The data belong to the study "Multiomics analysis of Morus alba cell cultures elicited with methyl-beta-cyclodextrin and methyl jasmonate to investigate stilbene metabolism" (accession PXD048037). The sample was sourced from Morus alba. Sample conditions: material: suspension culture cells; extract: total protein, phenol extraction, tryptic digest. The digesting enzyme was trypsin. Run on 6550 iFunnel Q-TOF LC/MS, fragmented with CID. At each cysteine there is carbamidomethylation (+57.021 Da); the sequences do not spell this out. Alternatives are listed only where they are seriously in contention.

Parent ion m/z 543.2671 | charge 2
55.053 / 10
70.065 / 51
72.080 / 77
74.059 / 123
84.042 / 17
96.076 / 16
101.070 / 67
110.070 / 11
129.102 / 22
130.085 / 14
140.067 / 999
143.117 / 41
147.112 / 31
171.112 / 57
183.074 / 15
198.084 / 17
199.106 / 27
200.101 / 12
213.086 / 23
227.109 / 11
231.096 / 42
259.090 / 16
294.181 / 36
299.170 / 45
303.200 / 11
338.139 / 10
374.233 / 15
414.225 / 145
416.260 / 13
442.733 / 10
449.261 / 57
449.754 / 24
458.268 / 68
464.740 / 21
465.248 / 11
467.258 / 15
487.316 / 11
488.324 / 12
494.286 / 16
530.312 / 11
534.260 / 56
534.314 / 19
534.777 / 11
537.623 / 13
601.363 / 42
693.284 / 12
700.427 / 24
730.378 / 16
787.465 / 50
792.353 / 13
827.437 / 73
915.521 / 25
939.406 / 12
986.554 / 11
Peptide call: (+27.99)-ETPEAHVFK (fair) or ET(+27.99)PEAHVFK (speculative)
Observed mass: 1084.520 Da
Matched peaks, assuming the first: 147.11 (y1+), 294.18 (y2+), 530.31 (y4+), 730.38 (y6+), 827.44 (y7+), 414.23 (y7++), 464.74 (y8++), 259.09 (b2+), 693.28 (b6+), 792.35 (b7+), 939.41 (b8+), 129.10 (y1-H2O+), 130.09 (y1-NH3+), 338.14 (b3-H2O+), 231.10 (a2+), 534.26 (parent-H2O++), 70.07 (imm. P), 72.08 (imm. V), 74.06 (imm. T), 110.07 (imm. H)